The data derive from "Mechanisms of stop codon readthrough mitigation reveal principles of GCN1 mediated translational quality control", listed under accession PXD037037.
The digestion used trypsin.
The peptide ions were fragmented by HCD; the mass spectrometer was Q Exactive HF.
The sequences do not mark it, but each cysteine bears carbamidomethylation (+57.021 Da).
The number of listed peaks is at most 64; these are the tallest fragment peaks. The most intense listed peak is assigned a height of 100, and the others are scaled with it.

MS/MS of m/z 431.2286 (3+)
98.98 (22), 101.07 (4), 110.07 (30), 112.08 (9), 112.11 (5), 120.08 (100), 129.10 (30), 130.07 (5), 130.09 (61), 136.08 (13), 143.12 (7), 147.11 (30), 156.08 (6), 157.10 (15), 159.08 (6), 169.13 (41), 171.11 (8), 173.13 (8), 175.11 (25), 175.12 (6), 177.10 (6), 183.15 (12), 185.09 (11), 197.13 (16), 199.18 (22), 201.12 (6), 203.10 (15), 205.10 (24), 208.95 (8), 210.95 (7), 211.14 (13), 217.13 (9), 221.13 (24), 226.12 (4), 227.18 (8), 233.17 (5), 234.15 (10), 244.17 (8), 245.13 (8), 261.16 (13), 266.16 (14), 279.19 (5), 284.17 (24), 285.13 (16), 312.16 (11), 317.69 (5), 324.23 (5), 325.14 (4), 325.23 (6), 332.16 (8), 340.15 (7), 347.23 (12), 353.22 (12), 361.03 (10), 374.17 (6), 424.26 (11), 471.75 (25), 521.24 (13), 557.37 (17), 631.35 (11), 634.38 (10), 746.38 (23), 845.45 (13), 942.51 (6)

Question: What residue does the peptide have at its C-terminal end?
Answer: Lysine, written K.

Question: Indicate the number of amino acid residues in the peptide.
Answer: 11 amino acid residues.

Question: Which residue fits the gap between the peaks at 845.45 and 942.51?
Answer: gap=97.06; residue=proline (P); residue mass=97.05

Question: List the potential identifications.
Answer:
  TTFPVDSIFHK: very strong

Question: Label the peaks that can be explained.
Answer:
- y1, 147.11
- y2, 284.17
- y5, 631.35
- y6, 746.38
- y7, 845.45
- y8, 942.51
- y8 2+, 471.75
- b2, 203.10
- y1-H2O, 129.10
- y1-NH3, 130.09
- y2-H2O, 266.16
- b2-H2O, 185.09
- b3-H2O, 332.16
- a2, 175.11
- int. PV-CO, 169.13
- int. SI-CO, 173.13
- int. PV, 197.13
- int. SI, 201.12
- int. FP-CO, 217.13
- int. FP, 245.13
- int. FH, 285.13
- int. PVD, 312.16
- imm. H, 110.07
- imm. F, 120.08